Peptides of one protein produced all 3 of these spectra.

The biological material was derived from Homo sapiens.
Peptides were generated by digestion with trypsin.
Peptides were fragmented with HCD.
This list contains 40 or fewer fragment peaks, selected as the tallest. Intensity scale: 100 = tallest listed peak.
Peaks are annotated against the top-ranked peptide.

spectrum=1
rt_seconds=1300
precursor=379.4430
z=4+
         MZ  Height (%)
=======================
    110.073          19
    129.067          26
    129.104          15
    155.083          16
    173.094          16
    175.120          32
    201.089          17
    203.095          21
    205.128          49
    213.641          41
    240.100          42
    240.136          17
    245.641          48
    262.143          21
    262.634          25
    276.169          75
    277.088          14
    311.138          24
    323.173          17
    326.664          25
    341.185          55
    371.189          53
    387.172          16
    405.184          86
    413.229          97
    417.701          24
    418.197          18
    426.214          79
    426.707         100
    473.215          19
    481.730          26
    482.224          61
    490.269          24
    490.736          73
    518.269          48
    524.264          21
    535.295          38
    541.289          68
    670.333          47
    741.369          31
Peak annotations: 175.120 [y1 +R], 276.169 [y2 +T], 413.229 [y3 +H], 541.289 [y4 +Q], 670.333 [y5 +E], 741.369 [y6 +A], 371.189 [y6²⁺], 405.184 [b3 +KEM(+15.99)], 203.095 [b3²⁺], 518.269 [b4 +I], 524.264 [y4-NH3], 262.143 [y4-H2O²⁺], 262.634 [y4-NH3²⁺], 326.664 [y5-H2O²⁺], 426.214 [y7-H2O²⁺], 426.707 [y7-NH3²⁺], 490.736 [y8-NH3²⁺], 240.136 [b2-H2O], 341.185 [b3-CH4SO], 387.172 [b3-H2O], 173.094 [AE-CO internal], 201.089 [AE internal], 277.088 [EM(+15.99) internal], 110.073 [imm H]
Peptide: KEM(+15.99)IQQAEQHTR
Confidence: secure

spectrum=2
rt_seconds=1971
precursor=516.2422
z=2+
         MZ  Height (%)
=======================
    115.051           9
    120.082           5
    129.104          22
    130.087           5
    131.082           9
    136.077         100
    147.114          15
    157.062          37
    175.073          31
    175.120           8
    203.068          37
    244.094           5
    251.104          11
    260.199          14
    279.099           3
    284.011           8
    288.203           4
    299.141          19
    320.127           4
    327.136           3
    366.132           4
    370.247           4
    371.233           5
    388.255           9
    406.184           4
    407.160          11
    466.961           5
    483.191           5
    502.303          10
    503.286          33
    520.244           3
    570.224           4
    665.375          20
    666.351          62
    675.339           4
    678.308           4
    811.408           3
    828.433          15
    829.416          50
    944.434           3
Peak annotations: 147.114 [y1 +K], 260.199 [y2 +L], 388.255 [y3 +Q], 503.286 [y4 +N(+0.98)], 666.351 [y5 +Y], 829.416 [y6 +Y], 203.068 [b2 +SD], 366.132 [b3 +Y], 129.104 [y1-H2O], 130.087 [y1-NH3], 370.247 [y3-H2O], 371.233 [y3-NH3], 175.073 [a2], 244.094 [N(+0.98)Q internal], 251.104 [DY-CO internal], 279.099 [DY internal], 299.141 [YY-CO internal], 327.136 [YY internal], 407.160 [YN(+0.98)Q internal], 520.244 [YN(+0.98)QL internal], 570.224 [YYN(+0.98)Q internal], 136.077 [imm Y]
Peptide: SDYYN(+0.98)QLK
Confidence: secure

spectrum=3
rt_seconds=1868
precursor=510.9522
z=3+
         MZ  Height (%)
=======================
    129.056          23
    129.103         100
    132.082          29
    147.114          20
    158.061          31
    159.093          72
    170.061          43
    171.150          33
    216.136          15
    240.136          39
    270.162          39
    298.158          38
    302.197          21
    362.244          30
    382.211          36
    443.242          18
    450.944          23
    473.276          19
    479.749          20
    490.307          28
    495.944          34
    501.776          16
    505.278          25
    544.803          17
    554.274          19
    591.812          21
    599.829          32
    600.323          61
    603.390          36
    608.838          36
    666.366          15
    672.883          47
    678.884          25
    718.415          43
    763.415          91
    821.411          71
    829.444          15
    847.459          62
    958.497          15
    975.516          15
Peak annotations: 147.114 [y1 +K], 362.244 [y3 +SK], 490.307 [y4 +Q], 603.390 [y5 +L], 302.197 [y5²⁺], 718.415 [y6 +D], 847.459 [y7 +E], 975.516 [y8 +Q], 544.803 [y9²⁺ +L], 608.838 [y10²⁺ +Q], 672.883 [y11²⁺ +K], 443.242 [b3 +WKQ], 129.103 [y1-H2O], 473.276 [y4-NH3], 829.444 [y7-H2O], 958.497 [y8-NH3], 479.749 [y8-NH3²⁺], 599.829 [y10-H2O²⁺], 600.323 [y10-NH3²⁺], 298.158 [b2-NH3], 666.366 [b5-H2O], 505.278 [precursor-NH3³⁺], 216.136 [SK internal], 159.093 [imm W]
Peptide: WKQLQEDLQSKK
Confidence: secure

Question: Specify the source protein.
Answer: Coiled-coil domain-containing protein 27 (CCDC27, Q2M243).

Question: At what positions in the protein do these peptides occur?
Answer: WKQLQEDLQSKK (550-561), KEMIQQAEQHTR (561-572), SDYYNQLK (623-630).

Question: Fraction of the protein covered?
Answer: Coverage: 31 of 656 residues, 5%.